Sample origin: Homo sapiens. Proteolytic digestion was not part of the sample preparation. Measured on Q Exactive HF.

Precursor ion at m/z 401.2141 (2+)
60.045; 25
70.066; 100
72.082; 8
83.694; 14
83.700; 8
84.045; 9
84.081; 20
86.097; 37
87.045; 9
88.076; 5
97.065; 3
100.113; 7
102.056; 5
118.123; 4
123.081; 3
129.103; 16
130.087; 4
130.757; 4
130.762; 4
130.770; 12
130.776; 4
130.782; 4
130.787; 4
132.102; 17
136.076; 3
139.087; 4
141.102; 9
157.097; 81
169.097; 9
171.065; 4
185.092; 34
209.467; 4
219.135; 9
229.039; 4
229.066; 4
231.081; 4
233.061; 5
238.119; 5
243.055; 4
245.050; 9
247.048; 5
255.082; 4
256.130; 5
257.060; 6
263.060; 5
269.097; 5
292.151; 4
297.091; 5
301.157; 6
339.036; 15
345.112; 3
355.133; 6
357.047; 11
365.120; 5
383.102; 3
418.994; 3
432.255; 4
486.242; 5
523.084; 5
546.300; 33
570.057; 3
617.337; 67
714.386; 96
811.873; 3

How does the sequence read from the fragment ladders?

Precursor: m/z 401.2141; charge: 2+; neutral mass: 800.414 Da.

We read the y series from the C-terminus, starting from water plus a proton (19.018):
y1 132.102: +113.084 = L/I
y2 219.135: +87.033 = S
y4 432.255: +213.120 = a gap, perhaps G + R, or N + V
y5 546.300: +114.045 = N
y6 617.337: +71.037 = A
y7 714.386: +97.049 = P
Step from the final y ion to the whole peptide (MH+): 87.03 = S

From a start of one proton (1.007), the b ions read from the N-terminal end:
b2 185.092: +184.085 = a gap, perhaps P + S
b3 256.130: +71.038 = A

Result: SPAN[213.120 Da]SL, incomplete where a mass is shown. Any L could be I.

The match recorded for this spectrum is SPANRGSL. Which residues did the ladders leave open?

- RG: calculated 213.123, observed 213.120
Its calculated mass is 800.414 Da, and the precursor gives 800.414.

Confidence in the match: 99%
Ions assigned: y1+ (132.102), y2+ (219.135), y4+ (432.255), y5+ (546.300), y6+ (617.337), y7+ (714.386), b2+ (185.092), b3+ (256.130), b6++ (292.151), b3-H2O+ (238.119), a1+ (60.045), a2+ (157.097), internal PA-CO (141.102), internal PA (169.097), imm P (70.066), imm L/I (86.097)